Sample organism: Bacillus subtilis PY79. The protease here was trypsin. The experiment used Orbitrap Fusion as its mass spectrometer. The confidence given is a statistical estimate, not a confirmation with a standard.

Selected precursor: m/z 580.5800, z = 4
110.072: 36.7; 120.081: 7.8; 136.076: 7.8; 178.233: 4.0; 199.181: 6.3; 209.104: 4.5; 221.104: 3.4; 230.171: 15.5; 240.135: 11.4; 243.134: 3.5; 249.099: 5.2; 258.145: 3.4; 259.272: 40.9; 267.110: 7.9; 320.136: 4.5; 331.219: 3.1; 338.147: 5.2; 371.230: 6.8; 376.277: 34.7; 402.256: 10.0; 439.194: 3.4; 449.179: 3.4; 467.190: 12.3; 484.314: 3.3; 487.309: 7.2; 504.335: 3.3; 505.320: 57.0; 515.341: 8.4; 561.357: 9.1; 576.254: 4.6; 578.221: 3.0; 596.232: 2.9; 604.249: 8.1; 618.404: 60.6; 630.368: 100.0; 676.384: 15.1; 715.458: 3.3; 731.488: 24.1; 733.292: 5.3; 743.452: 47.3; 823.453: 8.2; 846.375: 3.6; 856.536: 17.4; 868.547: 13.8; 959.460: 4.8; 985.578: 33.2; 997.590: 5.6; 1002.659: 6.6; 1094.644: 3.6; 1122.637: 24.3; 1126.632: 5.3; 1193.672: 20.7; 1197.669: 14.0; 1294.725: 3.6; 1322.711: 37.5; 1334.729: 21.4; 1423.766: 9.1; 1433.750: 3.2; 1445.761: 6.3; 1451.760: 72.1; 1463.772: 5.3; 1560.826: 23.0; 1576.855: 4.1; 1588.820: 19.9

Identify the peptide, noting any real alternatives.
1) [TMT6plex]-TALDIIEHAEEHLIEK[TMT6plex], 0.99

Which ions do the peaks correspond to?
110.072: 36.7 [imm H]; 120.081: 7.8 [?]; 136.076: 7.8 [?]; 178.233: 4.0 [?]; 199.181: 6.3 [?]; 209.104: 4.5 [int. HA]; 221.104: 3.4 [?]; 230.171: 15.5 [whole tag]; 240.135: 11.4 [?]; 243.134: 3.5 [int. IE]; 249.099: 5.2 [int. EH-H2O]; 258.145: 3.4 [?]; 259.272: 40.9 [?]; 267.110: 7.9 [int. EH]; 320.136: 4.5 [int. EHA-H2O]; 331.219: 3.1 [b1]; 338.147: 5.2 [int. EHA]; 371.230: 6.8 [?]; 376.277: 34.7 [y1]; 402.256: 10.0 [b2]; 439.194: 3.4 [?]; 449.179: 3.4 [?]; 467.190: 12.3 [int. EHAE]; 484.314: 3.3 [?]; 487.309: 7.2 [y2-H2O]; 504.335: 3.3 [?]; 505.320: 57.0 [y2]; 515.341: 8.4 [b3]; 561.357: 9.1 [?]; 576.254: 4.6 [?]; 578.221: 3.0 [?]; 596.232: 2.9 [?]; 604.249: 8.1 [?]; 618.404: 60.6 [y3]; 630.368: 100.0 [b4]; 676.384: 15.1 [?]; 715.458: 3.3 [a5]; 731.488: 24.1 [y4]; 733.292: 5.3 [?]; 743.452: 47.3 [b5]; 823.453: 8.2 [?]; 846.375: 3.6 [?]; 856.536: 17.4 [b6]; 868.547: 13.8 [y5]; 959.460: 4.8 [?]; 985.578: 33.2 [b7]; 997.590: 5.6 [y6]; 1002.659: 6.6 [?]; 1094.644: 3.6 [a8]; 1122.637: 24.3 [b8]; 1126.632: 5.3 [y7]; 1193.672: 20.7 [b9]; 1197.669: 14.0 [y8]; 1294.725: 3.6 [a10]; 1322.711: 37.5 [b10]; 1334.729: 21.4 [y9]; 1423.766: 9.1 [a11]; 1433.750: 3.2 [b11-H2O]; 1445.761: 6.3 [y10-H2O]; 1451.760: 72.1 [b11]; 1463.772: 5.3 [y10]; 1560.826: 23.0 [a12]; 1576.855: 4.1 [y11]; 1588.820: 19.9 [b12]

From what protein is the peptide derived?
HTH-type transcriptional repressor OpcR (opcR, O34709), residues 4 to 19.

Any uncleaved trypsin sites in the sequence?
None.

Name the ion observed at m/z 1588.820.
Peak m/z 1588.820 -> b12: the first 12 residues (TALDIIEHAEEH), charge 1+.